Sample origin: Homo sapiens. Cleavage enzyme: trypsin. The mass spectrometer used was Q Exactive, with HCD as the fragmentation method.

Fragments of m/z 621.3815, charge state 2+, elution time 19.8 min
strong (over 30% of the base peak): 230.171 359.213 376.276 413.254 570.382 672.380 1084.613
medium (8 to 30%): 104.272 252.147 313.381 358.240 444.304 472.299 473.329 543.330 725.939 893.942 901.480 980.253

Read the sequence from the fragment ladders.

The precursor ion at m/z 621.3815 carries charge 2+, so its neutral mass is 1240.748 Da.

y-ion series, C-terminus onward, starting at 19.018 (water plus a proton):
y1 376.276: +357.258 = K(+229.16)
y2 473.329: +97.053 = P
y3 570.382: +97.053 = P
From the end of the y ladder to the whole peptide (MH+): 671.37 = residues not identified by this step

Starting from a proton (1.007), the b series reads from the N-terminus:
b1 359.213: +358.206 = E with the terminal +229.16
b2 472.299: +113.086 = L/I
b3 543.330: +71.031 = A
b4 672.380: +129.050 = E
Interval from the last b ion to the full peptide (MH+ less H2O): 551.37 = residues not identified by this step

So the match is (+229.16)-EIAEPPK(+229.16), and its mass works out to 1240.743 Da. These steps cannot tell L from I.

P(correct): 0.99
Fragment annotation: 230.171 is tag ion, 359.213 is b1, 376.276 is y1, 444.304 is a2, 472.299 is b2, 473.329 is y2, 543.330 is b3, 570.382 is y3, 672.380 is b4